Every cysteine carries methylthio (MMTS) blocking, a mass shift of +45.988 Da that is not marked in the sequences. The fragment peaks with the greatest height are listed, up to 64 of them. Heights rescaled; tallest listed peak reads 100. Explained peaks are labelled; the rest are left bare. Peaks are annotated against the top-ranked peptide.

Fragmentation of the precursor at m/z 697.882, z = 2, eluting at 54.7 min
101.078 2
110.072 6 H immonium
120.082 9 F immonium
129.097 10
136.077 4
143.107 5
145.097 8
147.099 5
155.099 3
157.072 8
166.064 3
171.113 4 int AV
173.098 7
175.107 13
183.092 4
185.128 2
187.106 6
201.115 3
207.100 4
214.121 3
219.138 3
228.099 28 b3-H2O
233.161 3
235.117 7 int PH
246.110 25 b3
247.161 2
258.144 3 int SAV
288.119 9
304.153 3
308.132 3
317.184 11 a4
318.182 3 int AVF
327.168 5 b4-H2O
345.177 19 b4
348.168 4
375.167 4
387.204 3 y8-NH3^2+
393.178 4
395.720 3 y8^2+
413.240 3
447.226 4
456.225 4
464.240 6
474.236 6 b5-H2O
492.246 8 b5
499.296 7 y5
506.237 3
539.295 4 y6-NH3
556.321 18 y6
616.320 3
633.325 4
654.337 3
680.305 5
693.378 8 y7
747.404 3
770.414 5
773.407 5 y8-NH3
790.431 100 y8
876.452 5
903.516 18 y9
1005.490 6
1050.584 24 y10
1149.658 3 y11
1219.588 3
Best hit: SSAVFLPHGPGAVR
Probability correct: 99%
PTMs: none
Chemical formula: C63H99N19O17
Monoisotopic mass: 1393.7466 Da
Intensity explained: 64%
Bonds covered: 7 of 13
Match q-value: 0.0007
Precursor neutral mass: 1393.749 Da

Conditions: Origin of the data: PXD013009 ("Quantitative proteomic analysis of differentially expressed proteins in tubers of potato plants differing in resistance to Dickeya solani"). The sample derives from Solanum tuberosum. The sample: material: tuber tissue. For digestion, trypsin was used. The mass spectrometer was Q Exactive.